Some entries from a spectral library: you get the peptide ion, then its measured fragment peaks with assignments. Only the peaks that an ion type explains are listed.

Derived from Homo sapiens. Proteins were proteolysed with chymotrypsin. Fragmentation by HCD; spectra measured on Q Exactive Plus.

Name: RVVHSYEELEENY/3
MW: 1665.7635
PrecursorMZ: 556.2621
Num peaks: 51
102.055 20 imm. E
110.071 4 imm. H
136.076 46 imm. Y
182.081 27 y1
215.140 2 EL-28 internal
223.107 2 SY-28 internal
225.124 2 EL-18 internal
226.082 5 EN-18 internal
233.092 6 SY-18 internal
241.082 9 EE-18 internal
243.134 6 EL internal
244.092 2 EN internal
251.102 2 SY internal
256.176 1 b2
259.092 6 EE internal
279.096 8 y2-17
281.166 2 b5-18^2
290.170 5 b5^2
293.113 2 YE internal
296.123 6 y2
327.250 2 a3
354.166 3 EEL-18 internal
355.244 7 b3
362.697 4 b6-18^2
371.703 5 b6^2
372.177 4 EEL internal
380.146 1 SYE internal
427.218 2 b7-18^2
436.224 28 b7^2
464.307 1 a4
491.740 6 b8-18^2
492.304 11 b4
500.745 100 b8^2
509.190 1 SYEE internal
561.327 2 b5-18
579.334 6 b5
612.804 2 b10-18^2
621.809 19 b10^2
677.329 2 b11-18^2
686.328 5 b11^2
686.835 5 b11^2 M+1
714.400 2 a6
734.840 2 b12-17^2
742.397 6 b6
843.447 2 a7
871.439 7 b7
972.484 3 a8
1000.482 18 b8
1085.565 2 a9
1113.569 5 b9
1242.597 3 b10
Confidence: 99%

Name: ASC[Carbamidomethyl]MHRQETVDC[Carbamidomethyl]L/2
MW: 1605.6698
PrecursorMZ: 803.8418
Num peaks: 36
101.071 10 imm. Q
102.055 7 imm. E
110.071 16 imm. H
132.102 9 y1
133.043 33 imm. C(cam)
159.076 11 b2
274.119 17 y2-18
292.132 53 y2
301.096 14 b3-18
319.107 14 b3
407.159 13 y3
500.707 21 b8^2
542.227 42 b9-18^2
551.230 43 b9^2
591.760 17 b10-18^2
600.763 19 b10^2
649.273 12 b11-18^2
649.773 12 b11-17^2
658.277 100 b11^2
724.800 24 y11^2
729.782 6 b12-17^2
738.291 24 b12^2
738.794 24 b12^2 M+1
743.309 12 b6
768.320 8 y12^2
794.831 19 prec-18^2
871.357 8 b7
1000.408 22 b8
1003.460 9 y8-17
1020.476 26 y8
1083.437 8 b9-18
1101.458 11 b9
1157.531 18 y9
1172.528 12 a10
1200.524 18 b10
1315.549 34 b11
Confidence: 99%

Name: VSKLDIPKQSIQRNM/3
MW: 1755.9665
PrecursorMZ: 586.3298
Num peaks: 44
101.071 20 imm. Q
104.053 13 imm. M
150.059 8 y1
159.113 27 a2
173.129 12 SI-28 internal
187.108 16 b2
198.124 10 SK-18 internal
201.123 25 SI internal
216.134 43 SK internal
226.155 50 PK internal
229.119 13 LD internal
242.151 10 IQ internal
315.203 8 b3
410.278 12 b4-18
420.202 13 y3
428.288 14 b4
429.714 13 y7-18^2
444.246 14 SKLD internal
470.298 17 KLDI internal
502.769 11 y8^2
524.297 26 y13^3
542.292 8 y9-18^2
542.781 15 y9-17^2
543.317 23 b5
548.260 32 y4
551.294 100 y9^2
553.306 26 y14^3
580.660 8 prec-17^3
607.837 38 y10^2
656.401 28 b6
656.844 6 y11-17^2
661.347 21 y5
665.351 33 y11^2
713.381 13 y12-17^2
721.893 59 y12^2
748.377 79 y6
785.938 37 y13^2
820.448 7 y14-18^2
820.954 12 y14-18^2 M+1
829.453 52 y14^2
859.409 11 y7-17
876.435 62 y7
1004.533 13 y8
1101.579 54 y9
Confidence: 99%

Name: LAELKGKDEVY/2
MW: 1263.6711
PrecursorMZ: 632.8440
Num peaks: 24
102.055 16 imm. E
136.076 33 imm. Y
157.133 79 a2
182.081 53 y1
185.128 100 b2
281.148 23 y2
286.175 5 a3
314.171 74 b3
399.258 6 a4
427.248 24 b4
430.195 5 GKDE internal
476.263 7 y8^2
492.773 21 b9^2
531.774 20 y9-18^2
540.784 12 y9^2
542.307 29 b10^2
576.301 23 y10^2
623.829 16 prec-18^2
710.337 27 y6
838.434 37 y7
951.505 24 y8
984.545 18 b9
1080.546 15 y9
1083.602 10 b10
Confidence: 99%

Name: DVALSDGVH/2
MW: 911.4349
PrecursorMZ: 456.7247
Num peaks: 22
110.071 17 imm. H
156.077 51 y1
157.133 12 AL-28 internal
185.129 5 AL internal
187.107 100 a2
201.123 2 LS internal
215.102 49 b2
255.144 6 y2
286.139 22 b3
312.166 11 y3
340.670 2 y7-18^2
359.155 2 SDGV internal
399.222 2 b4
409.183 2 y4-18
427.193 14 y4
447.715 3 prec-18^2
496.216 6 y5-18
514.225 34 y5
609.299 4 y6-18
627.308 14 y6
680.341 4 y7-18
698.346 29 y7
Confidence: 99%